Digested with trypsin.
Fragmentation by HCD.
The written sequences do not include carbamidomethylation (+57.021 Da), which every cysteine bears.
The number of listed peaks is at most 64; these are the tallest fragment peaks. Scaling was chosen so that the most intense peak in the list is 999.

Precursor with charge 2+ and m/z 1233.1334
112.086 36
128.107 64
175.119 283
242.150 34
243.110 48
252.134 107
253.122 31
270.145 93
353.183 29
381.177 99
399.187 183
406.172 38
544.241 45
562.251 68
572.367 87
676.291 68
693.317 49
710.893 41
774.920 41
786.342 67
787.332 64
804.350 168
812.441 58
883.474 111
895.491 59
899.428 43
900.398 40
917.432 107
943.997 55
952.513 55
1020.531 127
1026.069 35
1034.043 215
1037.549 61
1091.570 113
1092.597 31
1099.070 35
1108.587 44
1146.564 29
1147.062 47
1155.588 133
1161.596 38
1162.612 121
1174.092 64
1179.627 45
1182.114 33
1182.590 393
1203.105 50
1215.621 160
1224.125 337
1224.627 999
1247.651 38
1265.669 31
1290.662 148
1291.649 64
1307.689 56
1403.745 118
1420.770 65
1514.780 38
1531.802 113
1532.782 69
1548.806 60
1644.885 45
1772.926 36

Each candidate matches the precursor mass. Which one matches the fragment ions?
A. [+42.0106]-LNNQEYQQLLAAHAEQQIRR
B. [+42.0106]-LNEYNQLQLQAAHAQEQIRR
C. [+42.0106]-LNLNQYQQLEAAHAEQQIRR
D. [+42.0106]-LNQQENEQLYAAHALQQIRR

B - [+42.0106]-LNEYNQLQLQAAHAQEQIRR. Matched b and y ion counts: 8 for A, 19 for B, 7 for C and 4 for D.

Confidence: firm
Marked peaks: 112.086 -> Imm-R-NH3, 128.107 -> a1, 175.119 -> y1, 242.150 -> a2, 243.110 -> int(NQ), 252.134 -> b2-H2O, 253.122 -> b2-NH3, 270.145 -> b2, 381.177 -> b3-H2O, 399.187 -> b3, 406.172 -> int(YNQ), 544.241 -> b4-H2O, 562.251 -> b4, 572.367 -> y4, 676.291 -> b5, 710.893 -> y12²⁺, 774.920 -> y13²⁺, 786.342 -> b6-H2O, 787.332 -> b6-NH3, 804.350 -> b6, 812.441 -> y6-NH3, 883.474 -> y7-NH3, 895.491 -> y15²⁺, 899.428 -> b7-H2O, 900.398 -> b7-NH3, 917.432 -> b7, 943.997 -> y16-NH3²⁺, 952.513 -> y16²⁺, 1020.531 -> y8-NH3, 1034.043 -> y17²⁺, 1037.549 -> y8, 1091.570 -> y9-NH3, 1108.587 -> y9, 1147.062 -> y19-NH3²⁺, 1155.588 -> y19²⁺, 1162.612 -> y10-NH3, 1179.627 -> y10, 1224.125 -> prec-H2O²⁺, 1224.627 -> prec-NH3²⁺, 1290.662 -> y11-NH3, 1307.689 -> y11, 1403.745 -> y12-NH3, 1420.770 -> y12, 1531.802 -> y13-NH3, 1644.885 -> y14-NH3, 1772.926 -> y15-NH3